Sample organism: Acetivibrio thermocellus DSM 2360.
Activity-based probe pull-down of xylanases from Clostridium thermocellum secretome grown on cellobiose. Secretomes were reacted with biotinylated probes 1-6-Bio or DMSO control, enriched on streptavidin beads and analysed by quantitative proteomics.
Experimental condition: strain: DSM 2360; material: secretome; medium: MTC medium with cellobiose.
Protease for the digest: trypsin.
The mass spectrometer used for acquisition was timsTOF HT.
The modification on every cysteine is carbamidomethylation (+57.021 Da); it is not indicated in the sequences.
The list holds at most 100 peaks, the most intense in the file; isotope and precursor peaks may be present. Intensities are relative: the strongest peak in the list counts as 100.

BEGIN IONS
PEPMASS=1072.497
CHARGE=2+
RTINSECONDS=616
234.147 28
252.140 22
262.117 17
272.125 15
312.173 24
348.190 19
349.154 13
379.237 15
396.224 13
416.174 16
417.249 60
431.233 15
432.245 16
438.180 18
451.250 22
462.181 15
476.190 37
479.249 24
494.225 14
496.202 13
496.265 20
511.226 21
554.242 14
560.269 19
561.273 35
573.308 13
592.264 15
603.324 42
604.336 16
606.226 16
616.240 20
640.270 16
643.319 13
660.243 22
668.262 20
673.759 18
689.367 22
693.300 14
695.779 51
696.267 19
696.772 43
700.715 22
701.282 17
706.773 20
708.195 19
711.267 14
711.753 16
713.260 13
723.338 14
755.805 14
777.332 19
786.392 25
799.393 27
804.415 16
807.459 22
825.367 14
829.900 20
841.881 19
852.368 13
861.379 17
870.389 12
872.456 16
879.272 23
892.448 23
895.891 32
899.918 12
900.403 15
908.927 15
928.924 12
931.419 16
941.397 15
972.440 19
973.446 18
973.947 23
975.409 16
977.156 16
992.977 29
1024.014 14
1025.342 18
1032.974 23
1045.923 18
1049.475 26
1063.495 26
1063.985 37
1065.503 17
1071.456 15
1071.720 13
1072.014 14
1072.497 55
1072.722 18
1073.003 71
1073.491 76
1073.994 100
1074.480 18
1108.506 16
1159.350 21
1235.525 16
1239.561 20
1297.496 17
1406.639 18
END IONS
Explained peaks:
  417.249 y3
  603.324 y4
  804.415 y6
  972.440 y16^2+
  348.190 b3
  693.300 b6
  786.392 y6-H2O
  431.233 b4-H2O
  560.269 b5-H2O
  1063.495 precursor-H2O^2+
  1063.985 precursor-NH3^2+
  1072.497 precursor^2+
  1073.003 precursor^2+ iso1
First choice: TVFTEDFENGLSSNWEIR
How sure: fairly high, 90%
Bonds covered: 6 of 17
Measured neutral mass: 2142.979 Da